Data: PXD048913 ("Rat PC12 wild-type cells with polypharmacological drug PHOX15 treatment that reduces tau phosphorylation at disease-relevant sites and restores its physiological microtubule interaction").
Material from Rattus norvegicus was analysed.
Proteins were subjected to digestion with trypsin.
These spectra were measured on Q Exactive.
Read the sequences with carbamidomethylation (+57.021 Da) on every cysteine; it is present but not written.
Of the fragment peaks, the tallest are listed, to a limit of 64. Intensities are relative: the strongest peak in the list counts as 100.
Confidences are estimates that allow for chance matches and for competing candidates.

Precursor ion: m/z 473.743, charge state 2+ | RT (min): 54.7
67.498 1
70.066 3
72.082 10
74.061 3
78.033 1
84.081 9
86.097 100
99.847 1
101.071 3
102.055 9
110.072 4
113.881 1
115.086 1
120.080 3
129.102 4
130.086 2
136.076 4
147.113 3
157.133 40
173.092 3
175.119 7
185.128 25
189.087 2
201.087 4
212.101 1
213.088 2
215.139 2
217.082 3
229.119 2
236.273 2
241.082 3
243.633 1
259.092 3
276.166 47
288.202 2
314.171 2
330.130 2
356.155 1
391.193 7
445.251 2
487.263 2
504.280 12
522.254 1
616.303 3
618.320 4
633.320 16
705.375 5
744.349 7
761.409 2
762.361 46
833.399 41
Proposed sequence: LAEELDTR (firm, 99%)
Bonds covered: 7 of 7 | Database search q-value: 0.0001 | Order not shown by the fragments: none
Fragment annotation:
74.06	imm(T)
86.10	imm(L/I)
102.06	imm(E)
157.13	a2
173.09	internal AE-CO
175.12	y1
185.13	b2
189.09	internal DT-CO
201.09	internal AE
217.08	internal DT
229.12	internal LD
241.08	internal EE-H2O
259.09	internal EE
276.17	y2
314.17	b3
330.13	internal AEE
391.19	y3
504.28	y4
633.32	y5
744.35	y6-H2O
762.36	y6
833.40	y7